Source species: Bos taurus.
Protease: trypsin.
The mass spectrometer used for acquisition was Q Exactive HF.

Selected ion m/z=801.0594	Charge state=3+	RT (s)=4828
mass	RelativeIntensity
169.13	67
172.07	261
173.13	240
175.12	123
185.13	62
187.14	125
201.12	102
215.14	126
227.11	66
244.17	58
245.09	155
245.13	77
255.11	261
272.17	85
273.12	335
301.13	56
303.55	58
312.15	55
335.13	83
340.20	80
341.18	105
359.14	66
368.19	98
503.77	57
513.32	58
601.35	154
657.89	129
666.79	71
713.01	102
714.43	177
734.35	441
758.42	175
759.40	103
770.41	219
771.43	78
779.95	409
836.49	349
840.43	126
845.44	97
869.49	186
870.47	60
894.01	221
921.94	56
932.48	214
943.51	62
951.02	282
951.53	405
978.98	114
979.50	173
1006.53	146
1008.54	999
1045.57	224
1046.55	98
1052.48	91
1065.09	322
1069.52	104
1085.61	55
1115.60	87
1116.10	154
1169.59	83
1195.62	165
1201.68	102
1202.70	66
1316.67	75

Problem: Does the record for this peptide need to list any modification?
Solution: Yes, specifically oxidation on M4.

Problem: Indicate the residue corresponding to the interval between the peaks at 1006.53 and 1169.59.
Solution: Spacing 163.06 -> tyrosine (Y), residue mass 163.06.

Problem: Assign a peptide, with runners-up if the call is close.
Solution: SLPM(+15.99)NYYTVFYHVQEQLPR
Chance of being right: 0.99

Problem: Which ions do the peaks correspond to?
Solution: 734.35 = y17+++, 173.13 = a2+, 770.41 = y6+, 869.49 = y7+, 1006.53 = y8+, 840.43 = y13++, 175.12 = y1+, 978.98 = y15++, 201.12 = b2+, 272.17 = y2+, 1169.59 = y9+, 1316.67 = y10+, 513.32 = y4+, 503.77 = y8++